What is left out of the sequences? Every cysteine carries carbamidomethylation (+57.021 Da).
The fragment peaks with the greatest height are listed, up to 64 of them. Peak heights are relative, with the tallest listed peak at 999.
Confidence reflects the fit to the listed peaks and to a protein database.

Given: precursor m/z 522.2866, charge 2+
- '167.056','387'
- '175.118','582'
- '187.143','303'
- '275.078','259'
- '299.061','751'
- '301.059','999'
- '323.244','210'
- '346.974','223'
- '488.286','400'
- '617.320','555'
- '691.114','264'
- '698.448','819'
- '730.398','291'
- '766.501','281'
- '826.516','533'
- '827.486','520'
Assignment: GCGAPLLSLR
Estimated probability: 90%
Not ruled out: none
Modified residues: only the fixed ones
Monoisotopic mass: 1042.5593 Da
Mass error: -0.7 ppm
Intensity explained: 30%
Bonds covered: 4 of 9
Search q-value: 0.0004
Taxon: Mycobacterium tuberculosis
Neutral mass: 1042.559 Da
Stretches of unproven order: G1-C2, P5-L9
Fragment matches: [(175.118, "y1"), (698.448, "y6"), (826.516, "y8"), (275.078, "b3")]

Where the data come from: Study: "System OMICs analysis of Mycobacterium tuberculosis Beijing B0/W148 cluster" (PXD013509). Species: Mycobacterium tuberculosis. Digestion enzyme: trypsin. Recorded on Q Exactive.